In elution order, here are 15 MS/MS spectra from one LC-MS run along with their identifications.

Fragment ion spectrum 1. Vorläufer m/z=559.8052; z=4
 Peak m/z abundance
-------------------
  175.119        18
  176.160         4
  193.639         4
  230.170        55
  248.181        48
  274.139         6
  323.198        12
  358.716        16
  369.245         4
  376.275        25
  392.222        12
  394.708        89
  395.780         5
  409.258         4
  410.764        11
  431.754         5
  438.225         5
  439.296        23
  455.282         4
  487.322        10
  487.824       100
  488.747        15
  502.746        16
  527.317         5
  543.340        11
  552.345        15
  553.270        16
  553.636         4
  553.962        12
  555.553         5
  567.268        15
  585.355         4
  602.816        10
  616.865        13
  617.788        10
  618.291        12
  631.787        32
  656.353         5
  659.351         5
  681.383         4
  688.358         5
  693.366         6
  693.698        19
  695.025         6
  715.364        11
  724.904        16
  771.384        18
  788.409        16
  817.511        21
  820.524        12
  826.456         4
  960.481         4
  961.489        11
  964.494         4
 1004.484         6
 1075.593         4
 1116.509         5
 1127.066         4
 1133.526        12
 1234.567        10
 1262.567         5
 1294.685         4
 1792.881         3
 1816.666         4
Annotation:
- 487.824: y5++
- 394.708: b5++
- 230.170: cleaved tag
- 631.787: b9++
- 376.275: y1+
- 439.296: y4++
- 771.384: b5-NH3+
- 502.746: b7++
- 788.409: b5+
- 724.904: y9++
- 567.268: b8++
- 552.345: y6++
- 616.865: y7++
- 1133.526: b8+
- 543.340: y6-H2O++
- 1234.567: a9+
- 1004.484: b7+
- 395.780: y3++
- 1262.567: b9+
- 527.317: b3-NH3+
- 1116.509: b8-NH3+
- 438.225: b6++
- 555.553: precursor-NH3++++
- 656.353: b4-NH3+
- 681.383: y8++
- 193.639: b1++
Leading candidate: (tmt)-RASEDSEEEPSGK(tmt)K(tmt), almost certain, 99%
Precursor mass error: -1.5 ppm; Intensity explained: 59%; Measured neutral mass: 2235.192 Da

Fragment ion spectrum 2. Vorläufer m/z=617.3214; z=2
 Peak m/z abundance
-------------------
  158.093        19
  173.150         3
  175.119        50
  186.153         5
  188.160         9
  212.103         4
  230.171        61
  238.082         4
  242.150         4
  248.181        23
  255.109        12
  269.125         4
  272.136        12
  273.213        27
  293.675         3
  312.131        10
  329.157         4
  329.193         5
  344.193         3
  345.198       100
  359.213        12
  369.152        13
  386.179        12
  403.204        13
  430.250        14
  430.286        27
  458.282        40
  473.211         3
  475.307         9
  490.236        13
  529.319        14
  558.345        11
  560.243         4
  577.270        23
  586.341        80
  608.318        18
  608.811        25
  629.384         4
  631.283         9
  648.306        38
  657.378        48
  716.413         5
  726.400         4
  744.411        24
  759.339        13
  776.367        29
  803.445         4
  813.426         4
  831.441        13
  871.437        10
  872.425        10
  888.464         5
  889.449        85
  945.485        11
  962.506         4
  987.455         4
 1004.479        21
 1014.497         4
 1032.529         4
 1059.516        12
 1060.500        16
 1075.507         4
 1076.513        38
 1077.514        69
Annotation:
- 345.198: b1+
- 889.449: y9+
- 586.341: b3+
- 230.171: cleaved tag
- 175.119: y1+
- 657.378: b4+
- 458.282: b2+
- 648.306: y7+
- 776.367: y8+
- 430.286: a2+
- 608.811: precursor-NH3++
- 744.411: b5+
- 577.270: y6+
- 158.093: y1-NH3+
- 608.318: precursor-H2O++
- 490.236: y5+
- 759.339: y8-NH3+
- 403.204: y4+
- 831.441: b6+
- 272.136: y2-NH3+
- 386.179: y4-NH3+
- 945.485: b8+
- 558.345: a3+
- 871.437: b7-NH3+
- 872.425: y9-NH3+
- 631.283: y7-NH3+
- 888.464: b7+
- 716.413: a5+
- 629.384: a4+
- 726.400: b5-H2O+
- 329.157: y3-NH3+
- 803.445: a6+
- 560.243: y6-NH3+
- 242.150: internal-LQ
- 813.426: b6-H2O+
- 473.211: y5-NH3+
Leading candidate: (tmt)-DLQASSGGNR, almost certain, 99%
Precursor mass error: -2.4 ppm; Intensity explained: 71%; Measured neutral mass: 1232.628 Da

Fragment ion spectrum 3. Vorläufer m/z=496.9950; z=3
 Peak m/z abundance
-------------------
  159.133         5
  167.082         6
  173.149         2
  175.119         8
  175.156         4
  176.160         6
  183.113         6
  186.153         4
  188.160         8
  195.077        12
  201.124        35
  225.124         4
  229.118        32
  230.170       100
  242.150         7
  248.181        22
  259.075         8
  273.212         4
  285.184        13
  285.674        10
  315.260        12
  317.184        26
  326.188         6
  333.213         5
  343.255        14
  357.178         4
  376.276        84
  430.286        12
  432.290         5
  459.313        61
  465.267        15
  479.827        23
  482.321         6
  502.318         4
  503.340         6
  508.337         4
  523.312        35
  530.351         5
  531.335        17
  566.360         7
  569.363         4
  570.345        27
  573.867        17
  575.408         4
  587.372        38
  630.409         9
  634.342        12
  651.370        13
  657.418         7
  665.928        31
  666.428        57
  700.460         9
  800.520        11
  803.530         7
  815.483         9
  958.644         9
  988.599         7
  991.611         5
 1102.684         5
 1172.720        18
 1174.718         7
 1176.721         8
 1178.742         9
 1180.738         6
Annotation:
- 230.170: cleaved tag
- 376.276: y1+
- 479.827: y4++
- 573.867: y6++
- 531.335: b3+
- 343.255: b1+
- 430.286: b2+
- 315.260: a1+
- 958.644: y4+
- 503.340: a3+
- 530.351: y5++
Leading candidate: (tmt)-LSTPQK(tmt)K(tmt), almost certain, 98%
Precursor mass error: -0.8 ppm; Intensity explained: 31%; Measured neutral mass: 1487.963 Da

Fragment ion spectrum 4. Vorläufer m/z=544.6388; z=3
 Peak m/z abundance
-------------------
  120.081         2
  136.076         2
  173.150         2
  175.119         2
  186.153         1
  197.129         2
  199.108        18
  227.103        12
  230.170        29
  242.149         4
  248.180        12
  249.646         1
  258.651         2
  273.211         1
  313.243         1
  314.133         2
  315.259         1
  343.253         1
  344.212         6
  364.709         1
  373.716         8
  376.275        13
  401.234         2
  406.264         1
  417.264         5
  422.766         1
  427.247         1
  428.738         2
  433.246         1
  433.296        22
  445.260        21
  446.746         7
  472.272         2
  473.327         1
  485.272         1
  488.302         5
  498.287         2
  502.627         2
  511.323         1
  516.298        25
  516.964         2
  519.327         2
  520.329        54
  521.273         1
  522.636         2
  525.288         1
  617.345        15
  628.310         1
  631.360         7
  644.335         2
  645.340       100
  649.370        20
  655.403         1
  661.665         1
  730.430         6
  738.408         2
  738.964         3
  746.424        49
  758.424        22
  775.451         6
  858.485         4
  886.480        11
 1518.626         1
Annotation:
- 645.340: b4+
- 520.329: y3+
- 746.424: y5+
- 230.170: cleaved tag
- 516.298: b3+
- 758.424: b5+
- 433.296: y2+
- 445.260: b2+
- 649.370: y4+
- 199.108: internal-PE-CO
- 617.345: a4+
- 376.275: y1+
- 227.103: internal-PE
- 886.480: b6+
- 373.716: y5++
- 631.360: y4-H2O+
- 344.212: b1+
- 730.430: a5+
- 417.264: a2+
- 488.302: a3+
- 858.485: a6+
- 242.149: internal-LQ
- 428.738: y6-H2O++
- 314.133: internal-PES
- 498.287: b3-H2O+
- 628.310: b4-NH3+
- 364.709: y5-H2O++
- 427.247: b2-H2O+
Leading candidate: (tmt)-NTAELQPESGK(tmt), almost certain, 99%
Precursor mass error: +0.8 ppm; Intensity explained: 86%; Measured neutral mass: 1630.895 Da

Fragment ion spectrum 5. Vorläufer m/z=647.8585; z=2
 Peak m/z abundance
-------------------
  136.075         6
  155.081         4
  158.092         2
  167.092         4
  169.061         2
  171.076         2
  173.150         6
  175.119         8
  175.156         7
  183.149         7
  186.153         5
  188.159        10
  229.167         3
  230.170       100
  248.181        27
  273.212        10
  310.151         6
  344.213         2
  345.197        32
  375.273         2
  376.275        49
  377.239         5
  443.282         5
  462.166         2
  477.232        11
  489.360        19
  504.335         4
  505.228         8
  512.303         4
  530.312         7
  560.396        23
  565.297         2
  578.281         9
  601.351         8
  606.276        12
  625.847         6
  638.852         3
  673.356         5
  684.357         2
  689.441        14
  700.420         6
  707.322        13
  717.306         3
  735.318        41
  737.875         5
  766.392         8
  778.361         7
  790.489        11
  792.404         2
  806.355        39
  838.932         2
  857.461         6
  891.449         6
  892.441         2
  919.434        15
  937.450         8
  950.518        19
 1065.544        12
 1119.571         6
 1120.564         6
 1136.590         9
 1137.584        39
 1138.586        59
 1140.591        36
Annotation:
- 230.170: cleaved tag
- 376.275: y1+
- 735.318: b4+
- 806.355: b5+
- 345.197: b1+
- 560.396: y3+
- 489.360: y2+
- 950.518: y6+
- 919.434: b6+
- 689.441: y4+
- 707.322: a4+
- 606.276: b3+
- 790.489: y5+
- 477.232: a2+
- 578.281: a3+
- 505.228: b2+
- 778.361: a5+
- 891.449: a6+
- 638.852: precursor-H2O++
- 717.306: b4-H2O+
- 462.166: internal-C(cam)TEA
Leading candidate: (tmt)-DC(cam)TEALK(tmt), almost certain, 99%
Precursor mass error: +1.6 ppm; Intensity explained: 54%; Measured neutral mass: 1293.702 Da

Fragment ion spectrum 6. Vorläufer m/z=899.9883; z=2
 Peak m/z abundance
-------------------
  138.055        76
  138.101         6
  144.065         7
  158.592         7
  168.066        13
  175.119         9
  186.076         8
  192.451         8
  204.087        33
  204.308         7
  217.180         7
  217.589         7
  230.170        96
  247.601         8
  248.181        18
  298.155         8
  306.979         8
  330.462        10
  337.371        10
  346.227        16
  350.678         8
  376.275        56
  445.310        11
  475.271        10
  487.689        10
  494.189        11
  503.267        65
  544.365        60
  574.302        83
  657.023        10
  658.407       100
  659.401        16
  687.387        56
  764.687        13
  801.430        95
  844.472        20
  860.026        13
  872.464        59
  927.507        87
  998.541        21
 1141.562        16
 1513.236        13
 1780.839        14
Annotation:
- 658.407: y4+
- 230.170: cleaved tag
- 801.430: b6+
- 927.507: y7+
- 574.302: b4+
- 503.267: b3+
- 544.365: y3+
- 872.464: b7+
- 687.387: b5+
- 376.275: y1+
- 998.541: y8+
- 844.472: a7+
- 346.227: a2+
- 1141.562: b10+
- 475.271: a3+
Leading candidate: (tmt)-GSEAINAPGDNPAK(tmt), almost certain, 99%
Precursor mass error: -0.3 ppm; Intensity explained: 70%; Measured neutral mass: 1797.962 Da

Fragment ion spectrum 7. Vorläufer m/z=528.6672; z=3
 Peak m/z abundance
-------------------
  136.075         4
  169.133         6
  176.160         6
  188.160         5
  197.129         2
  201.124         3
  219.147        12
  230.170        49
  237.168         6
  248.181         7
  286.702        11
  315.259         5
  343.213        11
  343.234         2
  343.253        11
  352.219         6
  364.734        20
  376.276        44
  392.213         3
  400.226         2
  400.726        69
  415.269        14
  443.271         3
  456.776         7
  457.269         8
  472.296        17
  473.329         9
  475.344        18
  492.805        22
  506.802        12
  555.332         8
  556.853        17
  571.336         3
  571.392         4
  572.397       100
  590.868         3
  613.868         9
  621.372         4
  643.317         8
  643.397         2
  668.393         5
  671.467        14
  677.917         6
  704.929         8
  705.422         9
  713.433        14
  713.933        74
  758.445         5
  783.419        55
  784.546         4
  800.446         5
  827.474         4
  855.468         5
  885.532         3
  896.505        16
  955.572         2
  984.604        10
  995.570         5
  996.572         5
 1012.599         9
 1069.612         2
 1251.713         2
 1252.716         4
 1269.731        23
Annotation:
- 572.397: y3+
- 400.726: b5++
- 783.419: b5-NH3+
- 230.170: cleaved tag
- 376.276: y1+
- 475.344: y2+
- 472.296: b2+
- 556.853: y8++
- 896.505: b6-NH3+
- 671.467: y4+
- 506.802: b7++
- 343.213: b4++
- 286.702: y3++
- 343.253: b1+
- 984.604: a7+
- 1012.599: b7+
- 555.332: b8++
- 457.269: b6++
- 169.133: internal-VP-CO
- 800.446: b5+
- 668.393: b4-NH3+
- 996.572: b7-NH3+ 13C
- 995.570: b7-NH3+
- 315.259: a1+
- 621.372: y9++
- 784.546: y5+
- 392.213: b5-NH3++
- 197.129: internal-VP
Leading candidate: (tmt)-LEGRDIVPVK(tmt), almost certain, 99%
Precursor mass error: -0.9 ppm; Intensity explained: 62%; Measured neutral mass: 1582.980 Da

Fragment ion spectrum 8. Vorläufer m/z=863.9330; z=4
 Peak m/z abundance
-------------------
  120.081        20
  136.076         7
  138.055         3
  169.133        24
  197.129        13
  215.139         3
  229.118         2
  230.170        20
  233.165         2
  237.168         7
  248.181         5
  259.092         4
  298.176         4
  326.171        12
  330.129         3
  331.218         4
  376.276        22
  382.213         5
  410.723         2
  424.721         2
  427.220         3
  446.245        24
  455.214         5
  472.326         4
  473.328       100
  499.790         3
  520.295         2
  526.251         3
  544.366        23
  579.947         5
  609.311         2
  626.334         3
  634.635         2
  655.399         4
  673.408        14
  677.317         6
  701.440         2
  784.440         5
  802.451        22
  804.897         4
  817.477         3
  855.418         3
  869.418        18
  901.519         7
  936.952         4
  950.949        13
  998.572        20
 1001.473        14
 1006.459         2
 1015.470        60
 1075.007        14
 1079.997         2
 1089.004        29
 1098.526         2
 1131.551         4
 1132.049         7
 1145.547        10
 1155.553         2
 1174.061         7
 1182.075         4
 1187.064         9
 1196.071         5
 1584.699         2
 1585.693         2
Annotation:
- 473.328: y2+
- 169.133: internal-PV-CO
- 446.245: b2+
- 544.366: y3+
- 376.276: y1+
- 802.451: y5+
- 230.170: cleaved tag
- 120.081: imm F
- 998.572: y7+
- 673.408: y4+
- 197.129: internal-PV
- 326.171: internal-PVE
- 237.168: y2++
- 136.076: imm Y
- 901.519: y6+
- 455.214: internal-PVEE
- 784.440: y5-H2O+
- 655.399: y4-H2O+
- 259.092: internal-EE
- 331.218: b1+
- 298.176: internal-TPV
- 526.251: internal-PVEEA
- 499.790: y7++
- 330.129: internal-AEE
- 427.220: internal-TPVE
- 215.139: internal-LT
- 855.418: b5+
- 1155.553: b9-CH4SO+
- 229.118: internal-VE
- 609.311: b3+
- 1098.526: b8-CH4SO+
Leading candidate: (tmt)-TDYM(ox)VGSYGPRAEEYEFLTPVEEAPK(tmt), highly likely, 90%
Precursor mass error: +3.8 ppm; Intensity explained: 60%; Measured neutral mass: 3451.703 Da

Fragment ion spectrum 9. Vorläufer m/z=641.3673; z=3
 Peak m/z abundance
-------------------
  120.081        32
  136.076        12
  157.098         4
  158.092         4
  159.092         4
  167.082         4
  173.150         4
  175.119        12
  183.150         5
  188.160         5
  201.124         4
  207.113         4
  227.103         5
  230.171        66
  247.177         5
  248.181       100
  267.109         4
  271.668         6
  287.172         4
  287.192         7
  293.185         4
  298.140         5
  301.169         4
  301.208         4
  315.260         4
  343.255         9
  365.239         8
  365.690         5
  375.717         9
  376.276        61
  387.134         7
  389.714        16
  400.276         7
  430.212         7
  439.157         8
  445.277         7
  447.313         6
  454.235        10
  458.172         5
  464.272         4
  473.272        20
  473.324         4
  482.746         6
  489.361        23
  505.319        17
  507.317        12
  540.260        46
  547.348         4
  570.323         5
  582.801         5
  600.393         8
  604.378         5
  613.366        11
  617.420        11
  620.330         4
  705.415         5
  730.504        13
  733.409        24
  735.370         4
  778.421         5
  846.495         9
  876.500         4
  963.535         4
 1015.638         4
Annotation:
- 230.171: cleaved tag
- 376.276: y1+
- 540.260: b8++
- 489.361: y2+
- 473.272: b2+
- 389.714: b5++
- 730.504: y4+
- 617.420: y3+
- 454.235: b6++
- 439.157: internal-HEGD
- 600.393: y3-NH3+
- 287.192: b1+
- 445.277: a2+
- 482.746: b7++
- 778.421: b5+
- 570.323: b3+
- 1015.638: y7+
- 159.092: imm W
Leading candidate: (tmt)-GWPAHEGDILQIK(tmt), almost certain, 99%
Precursor mass error: -1.4 ppm; Intensity explained: 44%; Measured neutral mass: 1921.080 Da

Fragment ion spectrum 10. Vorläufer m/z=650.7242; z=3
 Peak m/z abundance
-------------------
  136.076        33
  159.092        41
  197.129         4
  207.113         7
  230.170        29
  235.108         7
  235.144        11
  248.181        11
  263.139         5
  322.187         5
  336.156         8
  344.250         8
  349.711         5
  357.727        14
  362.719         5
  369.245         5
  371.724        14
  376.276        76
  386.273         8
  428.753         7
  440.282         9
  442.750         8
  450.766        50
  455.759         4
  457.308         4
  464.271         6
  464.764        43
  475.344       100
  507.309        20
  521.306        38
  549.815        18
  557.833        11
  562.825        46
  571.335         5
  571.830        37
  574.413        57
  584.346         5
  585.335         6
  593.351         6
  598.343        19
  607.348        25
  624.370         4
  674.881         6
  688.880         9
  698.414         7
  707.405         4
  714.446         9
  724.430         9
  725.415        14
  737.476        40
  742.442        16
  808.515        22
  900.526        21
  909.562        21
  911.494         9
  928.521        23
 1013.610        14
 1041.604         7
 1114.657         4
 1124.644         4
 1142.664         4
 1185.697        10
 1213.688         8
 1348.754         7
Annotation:
- 475.344: y2+
- 376.276: y1+
- 574.413: y3+
- 562.825: b8-H2O++
- 464.764: b6++
- 159.092: imm W
- 737.476: y4+
- 521.306: b7++
- 571.830: b8++
- 136.076: imm Y
- 230.170: cleaved tag
- 607.348: b9++
- 928.521: b6+
- 808.515: y5+
- 900.526: a6+
- 909.562: y6+
- 598.343: b9-H2O++
- 742.442: b5+
- 1013.610: a7+
- 725.415: b5-NH3+
- 371.724: b5++
- 235.144: internal-YV-CO
- 1185.697: a9+
- 440.282: b2-NH3+
- 688.880: b10++
- 714.446: a5+
- 724.430: b5-H2O+
- 911.494: b6-NH3+
- 386.273: b1+
- 1213.688: b9+
- 336.156: internal-TAY
- 1041.604: b7+
- 235.108: internal-AY
- 207.113: internal-AY-CO
- 362.719: b5-H2O++
- 369.245: y4++
- 263.139: internal-YV
- 455.759: b6-H2O++
- 624.370: b4-NH3+
- 1124.644: b8-H2O+
- 457.308: b2+
Leading candidate: (tmt)-RAPSTWLTAYVVK(tmt), almost certain, 99%
Precursor mass error: +0.2 ppm; Intensity explained: 80%; Measured neutral mass: 1949.151 Da

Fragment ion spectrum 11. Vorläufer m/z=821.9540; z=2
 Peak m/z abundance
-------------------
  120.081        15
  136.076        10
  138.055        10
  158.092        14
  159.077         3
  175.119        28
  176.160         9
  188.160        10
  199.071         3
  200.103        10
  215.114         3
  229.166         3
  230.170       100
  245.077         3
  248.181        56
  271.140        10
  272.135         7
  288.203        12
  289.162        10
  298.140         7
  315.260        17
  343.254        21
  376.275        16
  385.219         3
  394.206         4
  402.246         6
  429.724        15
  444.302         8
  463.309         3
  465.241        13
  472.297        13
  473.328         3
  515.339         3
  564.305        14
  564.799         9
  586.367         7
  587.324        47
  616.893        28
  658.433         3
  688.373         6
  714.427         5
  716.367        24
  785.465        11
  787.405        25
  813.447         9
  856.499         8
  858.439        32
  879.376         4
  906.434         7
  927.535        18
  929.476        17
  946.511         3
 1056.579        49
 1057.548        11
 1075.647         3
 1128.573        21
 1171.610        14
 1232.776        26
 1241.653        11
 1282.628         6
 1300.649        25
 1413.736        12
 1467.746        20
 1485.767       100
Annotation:
- 230.170: cleaved tag
- 1056.579: y11+
- 587.324: b3+
- 858.439: b6+
- 175.119: y1+
- 1300.649: y13+
- 787.405: b5+
- 716.367: b4+
- 343.254: b1+
- 1128.573: b9+
- 927.535: y10+
- 315.260: a1+
- 929.476: b7+
- 1171.610: y12+
- 158.092: y1-NH3+
- 472.297: b2+
- 785.465: y8+
- 1241.653: b10+
- 289.162: y3+
- 271.140: internal-AAQ
- 200.103: internal-AQ
- 444.302: a2+
- 856.499: y9+
- 272.135: y3-NH3+
- 586.367: y6+
- 688.373: a4+
- 1282.628: y13-H2O+
- 402.246: y4+
- 714.427: y7+
- 385.219: y4-NH3+
- 215.114: y2-NH3+
- 245.077: internal-ED
Leading candidate: (tmt)-LEDEAAAQALIGGR, almost certain, 99%
Precursor mass error: +2.8 ppm; Intensity explained: 57%; Measured neutral mass: 1641.893 Da

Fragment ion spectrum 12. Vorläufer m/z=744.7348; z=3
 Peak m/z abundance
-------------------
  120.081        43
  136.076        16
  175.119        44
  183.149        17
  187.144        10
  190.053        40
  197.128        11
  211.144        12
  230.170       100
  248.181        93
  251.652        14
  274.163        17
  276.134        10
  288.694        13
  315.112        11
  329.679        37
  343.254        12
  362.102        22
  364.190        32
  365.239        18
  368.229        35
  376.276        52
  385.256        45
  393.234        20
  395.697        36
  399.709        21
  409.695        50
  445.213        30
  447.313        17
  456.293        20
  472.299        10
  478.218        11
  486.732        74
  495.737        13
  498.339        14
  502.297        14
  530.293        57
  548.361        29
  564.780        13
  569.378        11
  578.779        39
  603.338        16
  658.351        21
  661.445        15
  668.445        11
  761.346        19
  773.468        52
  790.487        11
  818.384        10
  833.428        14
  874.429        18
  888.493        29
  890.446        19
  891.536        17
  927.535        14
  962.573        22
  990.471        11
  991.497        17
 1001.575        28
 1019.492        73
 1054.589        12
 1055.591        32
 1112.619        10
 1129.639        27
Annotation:
- 230.170: cleaved tag
- 486.732: b6-H2O++
- 530.293: b2+
- 773.468: y6+
- 409.695: b4++
- 385.256: y3+
- 175.119: y1+
- 120.081: imm F
- 329.679: b3++
- 368.229: y3-NH3+
- 445.213: b5++
- 888.493: y7+
- 1001.575: y8+
- 1129.639: y9+
- 658.351: b3+
- 393.234: b1+
- 365.239: a1+
- 183.149: internal-LP-CO
- 136.076: imm Y
- 502.297: a2+
- 498.339: y4+
- 495.737: b6++
- 211.144: internal-LP
- 990.471: b6+
- 276.134: internal-FQ
- 818.384: b4+
- 1112.619: y9-NH3+
Leading candidate: (tmt)-YHQC(cam)ATIQLDFQLPIR, almost certain, 99%
Precursor mass error: +4.6 ppm; Intensity explained: 50%; Measured neutral mass: 2231.183 Da

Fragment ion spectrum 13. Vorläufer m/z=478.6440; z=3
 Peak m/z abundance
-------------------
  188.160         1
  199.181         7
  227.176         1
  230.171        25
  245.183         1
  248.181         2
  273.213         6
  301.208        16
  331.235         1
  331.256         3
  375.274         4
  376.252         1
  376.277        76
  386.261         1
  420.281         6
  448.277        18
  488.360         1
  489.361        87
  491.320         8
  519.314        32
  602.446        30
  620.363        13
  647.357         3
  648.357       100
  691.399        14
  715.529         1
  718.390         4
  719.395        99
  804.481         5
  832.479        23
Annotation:
- 648.357: b4+
- 719.395: b5+
- 489.361: y2+
- 376.277: y1+
- 519.314: b3+
- 602.446: y3+
- 230.171: cleaved tag
- 832.479: b6+
- 448.277: b2+
- 301.208: b1+
- 691.399: a5+
- 620.363: a4+
- 491.320: a3+
- 199.181: internal-LL-CO
- 273.213: a1+
- 420.281: a2+
- 804.481: a6+
- 715.529: y4+
- 245.183: y2++
- 227.176: internal-LL
Leading candidate: (tmt)-AFAEALLLK(tmt), almost certain, 99%
Precursor mass error: +3.0 ppm; Intensity explained: 96%; Measured neutral mass: 1432.910 Da

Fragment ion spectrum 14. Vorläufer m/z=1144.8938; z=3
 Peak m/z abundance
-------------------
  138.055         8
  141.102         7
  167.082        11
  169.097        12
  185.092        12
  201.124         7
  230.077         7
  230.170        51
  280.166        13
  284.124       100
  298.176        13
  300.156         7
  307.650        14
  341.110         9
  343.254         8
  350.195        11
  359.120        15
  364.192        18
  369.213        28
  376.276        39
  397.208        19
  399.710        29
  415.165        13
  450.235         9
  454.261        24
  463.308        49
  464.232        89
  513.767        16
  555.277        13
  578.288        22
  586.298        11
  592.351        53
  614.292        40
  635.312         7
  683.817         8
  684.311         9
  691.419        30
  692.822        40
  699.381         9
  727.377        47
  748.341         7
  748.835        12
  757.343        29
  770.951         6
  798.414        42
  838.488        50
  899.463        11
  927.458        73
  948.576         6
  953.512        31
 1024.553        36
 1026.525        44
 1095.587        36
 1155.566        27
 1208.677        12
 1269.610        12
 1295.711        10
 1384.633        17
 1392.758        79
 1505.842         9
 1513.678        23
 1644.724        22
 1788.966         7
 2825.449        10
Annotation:
- 284.124: internal-PAD
- 464.232: b6++
- 1392.758: y11+
- 927.458: b6+
- 592.351: y3+
- 230.170: cleaved tag
- 838.488: y5+
- 463.308: y2+
- 727.377: b4+
- 1026.525: b7+
- 798.414: b5+
- 692.822: b10++
- 614.292: b3+
- 376.276: y1+
- 1095.587: y8+
- 1024.553: y7+
- 953.512: y6+
- 691.419: y4+
- 757.343: b11++
- 399.710: b5++
- 369.213: internal-PSLA
- 1155.566: b8+
- 454.261: b2+
- 1513.678: b11+
- 1644.724: b12+
- 578.288: b8++
- 397.208: internal-PADL
- 364.192: b4++
- 1384.633: b10+
- 513.767: b7++
- 359.120: internal-END
- 307.650: b3++
- 298.176: internal-LPS
- 555.277: internal-PSLAAD
- 415.165: internal-MPAD
- 280.166: internal-LPS-H2O
- 1208.677: y9+
- 169.097: internal-PA
- 185.092: internal-PS
- 1269.610: b9+
- 748.835: b11-NH3++
- 899.463: a6+
- 586.298: a3+
- 167.082: internal-PS-H2O
- 1295.711: y10+
- 684.311: b10-NH3++
- 699.381: a4+
- 341.110: internal-END-H2O
- 1505.842: y12+
- 683.817: b10-H2O++
- 141.102: internal-PA-CO
- 635.312: b9++
- 201.124: internal-SL
- 230.077: internal-ND
- 748.341: b11-H2O++
- 1788.966: y15+
- 300.156: internal-AEV
Leading candidate: (tmt)-SHC(cam)IAEVENDEMPADLPSLAADFVESK(tmt), almost certain, 99%
Precursor mass error: -1.0 ppm; Intensity explained: 96%; Measured neutral mass: 3431.660 Da

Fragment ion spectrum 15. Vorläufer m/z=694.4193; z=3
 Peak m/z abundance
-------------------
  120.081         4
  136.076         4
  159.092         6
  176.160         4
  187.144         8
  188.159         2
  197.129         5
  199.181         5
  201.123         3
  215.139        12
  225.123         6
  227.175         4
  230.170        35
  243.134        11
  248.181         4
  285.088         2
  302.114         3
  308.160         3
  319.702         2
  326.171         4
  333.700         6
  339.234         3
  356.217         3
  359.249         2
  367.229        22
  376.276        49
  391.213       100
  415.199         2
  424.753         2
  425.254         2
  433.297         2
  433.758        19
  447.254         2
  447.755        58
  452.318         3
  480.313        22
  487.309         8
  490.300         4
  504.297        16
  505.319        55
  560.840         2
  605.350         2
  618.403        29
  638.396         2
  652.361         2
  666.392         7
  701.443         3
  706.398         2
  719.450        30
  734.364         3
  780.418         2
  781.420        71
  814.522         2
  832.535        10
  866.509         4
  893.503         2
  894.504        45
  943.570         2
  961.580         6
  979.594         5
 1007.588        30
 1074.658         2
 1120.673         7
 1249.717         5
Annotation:
- 391.213: b4++
- 781.420: b4+
- 447.755: b5++
- 505.319: y2+
- 376.276: y1+
- 894.504: b5+
- 230.170: cleaved tag
- 719.450: y4+
- 1007.588: b6+
- 618.403: y3+
- 480.313: b2+
- 367.229: b1+
- 504.297: b6++
- 215.139: internal-LT
- 243.134: internal-LE
- 832.535: y5+
- 187.144: internal-LT-CO
- 487.309: y2-H2O+
- 1120.673: b7+
- 666.392: b3+
- 225.123: internal-LE-H2O
- 333.700: b3++
- 159.092: imm W
- 961.580: y6+
- 1249.717: b8+
- 979.594: a6+
- 197.129: internal-LT-H2O
- 199.181: internal-LL-CO
- 227.175: internal-LL
- 866.509: a5+
- 302.114: internal-WD
- 356.217: internal-LLE
- 339.234: a1+
- 701.443: y4-H2O+
- 452.318: a2+
- 814.522: y5-H2O+
- 560.840: b7++
- 1074.658: y7+
- 415.199: internal-LWD
- 359.249: y1-NH3+
- 638.396: a3+
- 943.570: y6-H2O+
Leading candidate: (tmt)-HLWDLLLELTLEK(tmt), almost certain, 99%
Precursor mass error: +1.1 ppm; Intensity explained: 90%; Measured neutral mass: 2080.236 Da

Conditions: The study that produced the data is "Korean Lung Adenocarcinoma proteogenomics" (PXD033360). Sample: Homo sapiens. Experimental condition: material: lung tissue; clinical group: never-smoker lung adenocarcinoma without EGFR or ALK alteration; extract: tryptic peptides, high-pH reversed-phase fraction, global proteome; fraction: 1. Proteins were proteolysed with trypsin. Acquisition: HCD on Q Exactive.